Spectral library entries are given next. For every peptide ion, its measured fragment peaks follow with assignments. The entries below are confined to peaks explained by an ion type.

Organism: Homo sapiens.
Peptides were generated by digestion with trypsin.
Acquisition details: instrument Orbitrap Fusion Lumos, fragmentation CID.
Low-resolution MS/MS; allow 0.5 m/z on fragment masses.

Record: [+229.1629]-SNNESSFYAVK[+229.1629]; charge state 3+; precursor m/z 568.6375
{376.3, 66} <y1>
{377.3, 2} <y1 13C>
{428.8, 2} <y5++>
{475.4, 55} <y2>
{476.4, 2} <y2 13C>
{489.3, 19} <b7-H2O++>
{498.2, 13} <b7++>
{527.4, 3} <b3-H2O>
{546.5, 25} <y3>
{547.5, 10} <y3 13C>
{579.9, 38} <b8++>
{615.3, 86} <b9++>
{664.9, 100} <b10++>
{674.3, 3} <b4>
{709.6, 12} <y4>
{710.5, 2} <y4 13C>
{761.3, 3} <b5>
{830.4, 7} <b6-H2O>
{848.4, 4} <b6>
{995.5, 19} <b7>
{996.5, 7} <b7 13C>
Confidence in the match: firm, 99%

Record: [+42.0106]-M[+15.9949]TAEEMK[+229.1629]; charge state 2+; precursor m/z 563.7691
{291.1, 3} <b2>
{344.2, 4} <b3-H2O>
{362.1, 6} <b3>
{376.3, 22} <y1>
{377.4, 2} <y1 13C>
{469.3, 11} <y6++>
{473.1, 5} <b4-H2O>
{491.3, 8} <b4>
{507.3, 14} <y2>
{508.2, 2} <y2 13C>
{555.0, 100} <p-H2O++>
{602.2, 4} <b5-H2O>
{620.2, 14} <b5>
{621.4, 2} <b5 13C>
{636.4, 11} <y3>
{751.2, 14} <b6>
{765.4, 16} <y4>
{836.5, 4} <y5>
{937.5, 7} <y6>
Confidence in the match: firm, 99%

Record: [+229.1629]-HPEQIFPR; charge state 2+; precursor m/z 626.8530
{255.2, 3} <y2-NH3>
{272.2, 4} <y2>
{339.3, 10} <a1>
{367.2, 29} <b1>
{368.1, 2} <b1 13C>
{532.3, 2} <y4>
{593.5, 18} <b3>
{617.9, 28} <p-H2O++>
{660.4, 14} <y5>
{704.5, 4} <b4-NH3>
{721.4, 2} <b4>
{789.6, 2} <y6>
{834.6, 7} <b5>
{886.5, 100} <y7>
{887.3, 15} <y7 13C>
{981.6, 15} <b6>
{982.4, 5} <b6 13C>
{1078.6, 4} <b7>
Confidence in the match: firm, 99%

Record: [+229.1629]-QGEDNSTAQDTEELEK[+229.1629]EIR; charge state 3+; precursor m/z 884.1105
{288.2, 14} <y2>
{358.3, 8} <b1>
{509.0, 16} <y6++>
{544.4, 8} <b3>
{573.6, 12} <y7++>
{659.3, 40} <b4>
{660.3, 12} <b4 13C>
{688.6, 100} <y9++>
{773.4, 8} <b5>
{774.5, 11} <y4>
{810.2, 5} <y11++>
{845.6, 10} <y12++>
{860.5, 9} <b6>
{878.5, 7} <p-H2O+++>
{939.8, 5} <y14++>
{943.4, 6} <b7-H2O>
{961.5, 8} <b7>
{996.8, 62} <y15++>
{1016.6, 7} <y6>
{1032.5, 10} <b8>
{1033.5, 5} <b8 13C>
{1054.3, 20} <y16++>
{1117.7, 11} <b16++>
{1138.3, 5} <y18-H2O++>
{1145.7, 7} <y7>
{1146.9, 14} <y18++>
{1160.6, 8} <b9>
{1161.5, 5} <b9 13C>
{1182.3, 78} <b17++>
{1238.5, 26} <b18++>
{1275.6, 37} <b10>
{1276.6, 22} <b10 13C>
{1375.7, 6} <y9>
{1376.8, 7} <b11>
{1505.7, 5} <b12>
Confidence in the match: firm, 99%

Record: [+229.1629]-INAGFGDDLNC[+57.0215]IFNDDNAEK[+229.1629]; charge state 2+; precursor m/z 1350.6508
{457.4, 12} <b2>
{505.3, 11} <y2>
{528.4, 9} <b3>
{576.4, 9} <y3>
{585.4, 9} <b4>
{673.5, 7} <y4-NH3>
{690.4, 65} <y4>
{691.3, 6} <y4 13C>
{732.5, 12} <b5>
{789.4, 7} <b6>
{805.4, 44} <y5>
{806.5, 15} <y5 13C>
{904.5, 70} <b7>
{905.5, 13} <b7 13C>
{920.5, 19} <y6>
{1002.6, 7} <b8-NH3>
{1019.6, 100} <b8>
{1020.5, 7} <b8 13C>
{1034.6, 28} <y7>
{1132.7, 20} <b9>
{1164.6, 7} <y8-NH3>
{1170.7, 8} <y19-H2O++>
{1179.6, 7} <y19++>
{1181.6, 46} <y8>
{1182.5, 9} <y8 13C>
{1246.6, 20} <b10>
{1247.7, 7} <b10 13C>
{1294.7, 26} <y9>
{1406.7, 16} <b11>
{1437.6, 8} <y10-NH3>
{1454.7, 12} <y10>
{1491.8, 6} <a12>
{1519.7, 27} <b12>
{1551.7, 11} <y11-NH3>
{1568.7, 16} <y11>
{1664.8, 10} <y12-NH3>
{1666.7, 12} <b13>
{1681.8, 50} <y12>
{1683.0, 15} <y12 13C>
{1779.9, 8} <y13-NH3>
{1780.9, 14} <b14>
{1796.8, 39} <y13>
{1797.7, 16} <y13 13C>
{1878.8, 7} <b15-NH3>
{1895.9, 37} <b15>
{1968.9, 14} <y15>
Confidence in the match: firm, 99%